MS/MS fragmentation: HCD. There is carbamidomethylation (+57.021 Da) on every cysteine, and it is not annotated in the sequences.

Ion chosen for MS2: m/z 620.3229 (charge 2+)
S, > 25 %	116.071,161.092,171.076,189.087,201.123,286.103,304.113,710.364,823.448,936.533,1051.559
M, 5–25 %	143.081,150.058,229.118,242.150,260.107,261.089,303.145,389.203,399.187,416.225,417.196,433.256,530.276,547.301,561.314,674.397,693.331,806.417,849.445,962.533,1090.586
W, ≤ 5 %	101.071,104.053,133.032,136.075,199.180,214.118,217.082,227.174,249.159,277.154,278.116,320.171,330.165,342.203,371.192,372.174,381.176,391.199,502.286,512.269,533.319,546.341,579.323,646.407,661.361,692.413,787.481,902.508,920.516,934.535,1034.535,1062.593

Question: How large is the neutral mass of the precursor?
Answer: Mass (neutral) 1238.631 Da, computed as (m/z − 1.00728) × 2.

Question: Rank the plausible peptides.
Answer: {"STDILYRLQM": "confident"}

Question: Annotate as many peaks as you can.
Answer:
* 101.071 = imm Q
* 104.053 = imm M
* 136.075 = imm Y
* 150.058 = y1
* 161.092 = a2
* 171.076 = b2-H2O
* 189.087 = b2
* 199.180 = IL-CO internal
* 201.123 = DI-CO internal
* 217.082 = TD internal
* 227.174 = IL internal
* 229.118 = DI internal
* 242.150 = LQ internal
* 249.159 = LY-CO internal
* 260.107 = y2-H2O
* 261.089 = y2-NH3
* 277.154 = LY internal
* 278.116 = y2
* 286.103 = b3-H2O
* 304.113 = b3
* 320.171 = YR internal
* 330.165 = TDI internal
* 342.203 = DIL internal
* 389.203 = a4
* 391.199 = y3
* 399.187 = b4-H2O
* 416.225 = b7-H2O 2+
* 417.196 = b4
* 433.256 = LYR internal
* 502.286 = a5
* 512.269 = b5-H2O
* 530.276 = b5
* 546.341 = ILYR internal
* 547.301 = y4
* 561.314 = YRLQ internal
* 710.364 = y5
* 806.417 = y6-NH3
* 823.448 = y6
* 849.445 = b7
* 934.535 = a8
* 936.533 = y7
* 962.533 = b8
* 1034.535 = y8-NH3
* 1051.559 = y8
* 1062.593 = a9
* 1090.586 = b9

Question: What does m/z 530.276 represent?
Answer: m/z 530.276, ion b5, the first 5 residues (STDIL), charge 1+.

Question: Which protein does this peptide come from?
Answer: Acyl-coenzyme A synthetase ACSM2A, mitochondrial (ACSM2A, Q08AH3), residues 142 to 151 (not unique: other genes encoding it, 1).